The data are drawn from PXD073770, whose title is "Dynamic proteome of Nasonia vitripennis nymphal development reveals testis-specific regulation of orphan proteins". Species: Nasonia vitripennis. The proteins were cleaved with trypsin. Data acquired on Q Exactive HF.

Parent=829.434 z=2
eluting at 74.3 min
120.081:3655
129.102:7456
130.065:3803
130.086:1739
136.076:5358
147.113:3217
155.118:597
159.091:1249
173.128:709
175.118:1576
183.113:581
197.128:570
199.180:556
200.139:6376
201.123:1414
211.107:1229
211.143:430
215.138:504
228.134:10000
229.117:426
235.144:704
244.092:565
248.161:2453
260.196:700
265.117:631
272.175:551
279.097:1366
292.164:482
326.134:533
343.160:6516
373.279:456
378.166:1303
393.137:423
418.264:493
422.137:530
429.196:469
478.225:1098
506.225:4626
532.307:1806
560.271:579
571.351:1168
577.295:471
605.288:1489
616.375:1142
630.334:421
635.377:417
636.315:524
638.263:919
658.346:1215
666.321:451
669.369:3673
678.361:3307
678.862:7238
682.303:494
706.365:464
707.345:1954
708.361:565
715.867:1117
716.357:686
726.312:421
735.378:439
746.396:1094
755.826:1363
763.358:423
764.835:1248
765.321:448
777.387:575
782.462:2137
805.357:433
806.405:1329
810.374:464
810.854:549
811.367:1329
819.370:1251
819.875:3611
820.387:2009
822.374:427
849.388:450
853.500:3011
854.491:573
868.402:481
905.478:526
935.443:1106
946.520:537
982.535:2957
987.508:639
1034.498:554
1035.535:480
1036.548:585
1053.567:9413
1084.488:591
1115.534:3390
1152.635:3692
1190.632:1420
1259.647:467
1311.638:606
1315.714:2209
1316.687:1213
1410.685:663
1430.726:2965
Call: NLDYVAEAIHNAVTK [0.99]
Formula: C73H116N20O24
Intensity explained: 59%
Bonds covered: 13 of 14
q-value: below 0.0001
Protein: Aspartate aminotransferase (100120655, A0A7M7HB28)
Location: 390-404
Protein's organism: Nasonia vitripennis
Neutral mass: 1656.853 Da
Assigned peaks:
- 147.113: y1+
- 248.161: y2+
- 418.264: y4+
- 532.307: y5+
- 669.369: y6+
- 782.462: y7+
- 853.500: y8+
- 982.535: y9+
- 1053.567: y10+
- 1152.635: y11+
- 1315.714: y12+
- 658.346: y12++
- 1430.726: y13+
- 715.867: y13++
- 228.134: b2+
- 343.160: b3+
- 506.225: b4+
- 605.288: b5+
- 1311.638: b12+
- 1410.685: b13+
- 129.102: y1-H2O+
- 130.086: y1-NH3+
- 1036.548: y10-NH3+
- 707.345: y13-NH3++
- 211.107: b2-NH3+
- 326.134: b3-NH3+
- 200.139: a2+
- 478.225: a4+
- 577.295: a5+
- 173.128: int VT-CO
- 183.113: int VT-H2O
- 201.123: int VT
- 229.117: int LD
- 279.097: int DY
- 378.166: int DYV
- 136.076: immonium Y